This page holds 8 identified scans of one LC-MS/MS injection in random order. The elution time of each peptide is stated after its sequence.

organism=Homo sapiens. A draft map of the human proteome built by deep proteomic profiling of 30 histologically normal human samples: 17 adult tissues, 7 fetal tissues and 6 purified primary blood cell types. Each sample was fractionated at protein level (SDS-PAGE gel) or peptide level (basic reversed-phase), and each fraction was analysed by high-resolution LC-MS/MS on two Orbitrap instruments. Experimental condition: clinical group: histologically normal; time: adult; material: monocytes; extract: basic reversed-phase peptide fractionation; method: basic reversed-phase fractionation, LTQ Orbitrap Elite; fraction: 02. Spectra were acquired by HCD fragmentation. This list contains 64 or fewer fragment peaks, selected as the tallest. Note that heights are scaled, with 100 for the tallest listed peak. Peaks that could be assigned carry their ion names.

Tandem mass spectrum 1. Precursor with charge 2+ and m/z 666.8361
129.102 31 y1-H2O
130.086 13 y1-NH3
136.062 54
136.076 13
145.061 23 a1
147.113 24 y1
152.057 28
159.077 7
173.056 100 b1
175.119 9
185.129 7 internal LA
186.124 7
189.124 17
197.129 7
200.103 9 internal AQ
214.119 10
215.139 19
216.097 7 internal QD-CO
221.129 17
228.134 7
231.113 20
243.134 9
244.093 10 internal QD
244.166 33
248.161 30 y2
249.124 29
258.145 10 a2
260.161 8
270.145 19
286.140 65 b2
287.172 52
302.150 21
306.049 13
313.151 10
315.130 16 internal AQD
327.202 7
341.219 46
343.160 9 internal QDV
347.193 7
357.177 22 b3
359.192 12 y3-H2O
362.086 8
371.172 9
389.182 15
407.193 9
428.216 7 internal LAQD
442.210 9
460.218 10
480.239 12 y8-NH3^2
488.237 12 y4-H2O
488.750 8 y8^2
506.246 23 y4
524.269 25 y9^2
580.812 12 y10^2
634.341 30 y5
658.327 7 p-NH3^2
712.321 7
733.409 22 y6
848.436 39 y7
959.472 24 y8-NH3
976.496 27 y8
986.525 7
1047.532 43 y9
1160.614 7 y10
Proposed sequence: (carb)-ELAQDVKEETK - very strong
Retention time: 29.7 min

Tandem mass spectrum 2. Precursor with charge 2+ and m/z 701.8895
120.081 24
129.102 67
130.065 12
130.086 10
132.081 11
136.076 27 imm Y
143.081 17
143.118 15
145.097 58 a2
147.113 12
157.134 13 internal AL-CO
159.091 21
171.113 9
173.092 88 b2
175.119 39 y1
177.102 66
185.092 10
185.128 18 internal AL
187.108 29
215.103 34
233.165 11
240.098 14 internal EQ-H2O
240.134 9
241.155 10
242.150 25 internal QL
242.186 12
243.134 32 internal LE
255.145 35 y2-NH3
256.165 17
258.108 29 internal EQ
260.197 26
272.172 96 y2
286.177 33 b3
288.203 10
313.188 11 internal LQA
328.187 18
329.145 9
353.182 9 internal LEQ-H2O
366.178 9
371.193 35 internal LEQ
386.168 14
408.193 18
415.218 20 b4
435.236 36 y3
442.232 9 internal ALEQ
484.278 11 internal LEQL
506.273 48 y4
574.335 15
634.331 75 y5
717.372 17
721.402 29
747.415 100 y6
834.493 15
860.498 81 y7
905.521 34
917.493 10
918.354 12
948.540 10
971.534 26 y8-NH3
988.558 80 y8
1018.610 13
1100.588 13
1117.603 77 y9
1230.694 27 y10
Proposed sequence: TALEQLLQAYPR - very strong
Retention time: 59.8 min

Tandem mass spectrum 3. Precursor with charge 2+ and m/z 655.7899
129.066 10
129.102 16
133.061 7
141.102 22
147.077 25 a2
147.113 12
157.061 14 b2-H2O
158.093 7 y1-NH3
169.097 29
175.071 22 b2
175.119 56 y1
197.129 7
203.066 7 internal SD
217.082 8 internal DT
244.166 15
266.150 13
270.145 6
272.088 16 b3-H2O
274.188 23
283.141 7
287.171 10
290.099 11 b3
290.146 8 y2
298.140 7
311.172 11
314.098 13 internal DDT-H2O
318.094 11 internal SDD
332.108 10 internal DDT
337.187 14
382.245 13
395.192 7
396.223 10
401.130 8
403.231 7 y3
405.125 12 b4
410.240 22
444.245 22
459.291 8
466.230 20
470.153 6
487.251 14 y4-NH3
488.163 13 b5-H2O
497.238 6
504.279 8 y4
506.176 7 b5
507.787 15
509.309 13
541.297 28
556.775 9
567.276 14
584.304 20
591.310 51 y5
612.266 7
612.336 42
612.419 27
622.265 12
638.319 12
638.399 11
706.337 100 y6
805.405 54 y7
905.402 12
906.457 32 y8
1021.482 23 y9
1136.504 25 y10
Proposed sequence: SSDDTVDSTIDR - very strong
Retention time: 18.0 min

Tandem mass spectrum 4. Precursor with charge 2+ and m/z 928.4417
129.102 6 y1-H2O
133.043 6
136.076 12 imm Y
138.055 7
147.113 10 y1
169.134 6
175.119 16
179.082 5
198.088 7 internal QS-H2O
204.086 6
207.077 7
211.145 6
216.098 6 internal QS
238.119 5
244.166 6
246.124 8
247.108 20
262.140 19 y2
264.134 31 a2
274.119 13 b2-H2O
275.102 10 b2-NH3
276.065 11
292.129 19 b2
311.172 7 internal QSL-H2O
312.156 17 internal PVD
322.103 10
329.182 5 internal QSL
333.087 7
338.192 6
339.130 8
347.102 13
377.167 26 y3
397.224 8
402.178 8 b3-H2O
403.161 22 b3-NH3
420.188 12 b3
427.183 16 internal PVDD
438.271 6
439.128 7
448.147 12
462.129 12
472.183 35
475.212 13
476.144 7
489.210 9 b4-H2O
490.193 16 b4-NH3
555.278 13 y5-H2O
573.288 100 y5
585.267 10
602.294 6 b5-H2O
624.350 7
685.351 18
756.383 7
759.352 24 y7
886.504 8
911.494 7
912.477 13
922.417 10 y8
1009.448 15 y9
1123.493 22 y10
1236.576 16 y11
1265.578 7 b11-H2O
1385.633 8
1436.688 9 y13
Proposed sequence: QYQSLLNSYGEPVDDK - very strong
Retention time: 41.6 min

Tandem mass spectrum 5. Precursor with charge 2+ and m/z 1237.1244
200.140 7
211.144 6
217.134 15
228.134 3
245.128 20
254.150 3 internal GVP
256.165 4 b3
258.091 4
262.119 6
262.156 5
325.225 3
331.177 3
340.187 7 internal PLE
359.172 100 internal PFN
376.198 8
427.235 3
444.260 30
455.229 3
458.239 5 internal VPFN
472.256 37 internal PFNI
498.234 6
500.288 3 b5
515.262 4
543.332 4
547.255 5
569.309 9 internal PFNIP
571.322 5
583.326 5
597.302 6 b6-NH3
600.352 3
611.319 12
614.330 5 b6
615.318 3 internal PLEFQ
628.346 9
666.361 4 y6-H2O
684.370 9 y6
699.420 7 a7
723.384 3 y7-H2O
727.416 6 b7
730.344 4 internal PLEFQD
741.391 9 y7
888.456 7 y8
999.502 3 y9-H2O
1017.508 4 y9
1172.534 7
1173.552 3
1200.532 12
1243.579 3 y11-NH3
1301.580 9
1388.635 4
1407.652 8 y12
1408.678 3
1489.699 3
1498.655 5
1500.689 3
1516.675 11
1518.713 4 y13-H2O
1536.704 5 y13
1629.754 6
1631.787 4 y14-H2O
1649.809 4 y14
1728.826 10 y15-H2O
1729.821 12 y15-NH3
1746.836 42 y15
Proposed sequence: VGVPFNIPLEFQDEFGHTSQLV - very strong
Retention time: 76.6 min

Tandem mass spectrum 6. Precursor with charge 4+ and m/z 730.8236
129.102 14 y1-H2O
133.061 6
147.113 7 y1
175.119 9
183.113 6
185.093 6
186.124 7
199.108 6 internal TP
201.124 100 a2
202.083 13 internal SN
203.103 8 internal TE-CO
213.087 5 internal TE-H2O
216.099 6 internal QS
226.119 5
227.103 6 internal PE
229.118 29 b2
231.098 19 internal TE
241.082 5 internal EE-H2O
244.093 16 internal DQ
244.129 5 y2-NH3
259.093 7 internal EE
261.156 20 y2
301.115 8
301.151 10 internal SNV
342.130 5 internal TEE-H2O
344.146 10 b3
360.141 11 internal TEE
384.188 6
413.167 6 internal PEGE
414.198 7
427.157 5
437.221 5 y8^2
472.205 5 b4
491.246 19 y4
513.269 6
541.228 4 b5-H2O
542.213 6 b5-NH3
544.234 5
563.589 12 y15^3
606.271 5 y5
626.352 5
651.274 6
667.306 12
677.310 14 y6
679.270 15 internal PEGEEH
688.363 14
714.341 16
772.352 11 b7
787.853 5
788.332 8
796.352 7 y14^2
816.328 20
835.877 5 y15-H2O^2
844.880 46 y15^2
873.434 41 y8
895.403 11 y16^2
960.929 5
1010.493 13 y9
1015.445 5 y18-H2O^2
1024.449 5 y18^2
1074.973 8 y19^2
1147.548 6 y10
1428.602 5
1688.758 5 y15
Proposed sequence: DLDQSNVTEETPEGEEHHPVADTENK - very strong
Retention time: 21.6 min

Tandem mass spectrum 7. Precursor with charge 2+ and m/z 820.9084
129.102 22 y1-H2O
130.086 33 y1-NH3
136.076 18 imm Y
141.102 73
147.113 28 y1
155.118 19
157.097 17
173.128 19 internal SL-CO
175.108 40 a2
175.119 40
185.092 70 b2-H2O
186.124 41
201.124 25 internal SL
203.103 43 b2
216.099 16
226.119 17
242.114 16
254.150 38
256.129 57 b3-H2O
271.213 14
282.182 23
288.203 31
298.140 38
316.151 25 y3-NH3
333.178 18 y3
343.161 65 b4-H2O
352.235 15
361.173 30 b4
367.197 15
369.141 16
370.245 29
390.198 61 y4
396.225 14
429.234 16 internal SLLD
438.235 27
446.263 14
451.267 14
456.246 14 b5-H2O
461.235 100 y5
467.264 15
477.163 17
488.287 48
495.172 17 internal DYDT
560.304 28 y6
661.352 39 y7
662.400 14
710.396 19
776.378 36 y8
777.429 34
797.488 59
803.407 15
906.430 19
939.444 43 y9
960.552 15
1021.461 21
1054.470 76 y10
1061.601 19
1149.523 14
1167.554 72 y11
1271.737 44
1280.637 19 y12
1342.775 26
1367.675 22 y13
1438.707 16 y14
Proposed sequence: TTASLLDYDTVAGADK - very strong
Retention time: 44.5 min

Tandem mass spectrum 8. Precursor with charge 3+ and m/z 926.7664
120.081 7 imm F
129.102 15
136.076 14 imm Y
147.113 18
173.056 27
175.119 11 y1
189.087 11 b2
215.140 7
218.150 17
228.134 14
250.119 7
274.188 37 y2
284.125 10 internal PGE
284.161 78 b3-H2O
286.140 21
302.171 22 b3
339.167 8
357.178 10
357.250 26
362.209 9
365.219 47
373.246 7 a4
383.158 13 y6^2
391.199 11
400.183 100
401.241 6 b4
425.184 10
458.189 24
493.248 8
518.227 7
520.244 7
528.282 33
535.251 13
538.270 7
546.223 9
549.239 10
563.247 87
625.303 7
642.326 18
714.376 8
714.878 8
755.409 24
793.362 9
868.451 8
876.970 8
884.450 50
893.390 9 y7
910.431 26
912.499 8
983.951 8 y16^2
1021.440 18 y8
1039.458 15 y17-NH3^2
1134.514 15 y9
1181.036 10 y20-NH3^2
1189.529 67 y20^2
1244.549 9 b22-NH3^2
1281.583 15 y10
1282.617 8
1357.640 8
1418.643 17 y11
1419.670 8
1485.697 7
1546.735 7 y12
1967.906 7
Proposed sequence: STIVPGEQGAEYQHFIQQC(cam)TDDVR - very strong
Retention time: 50.9 min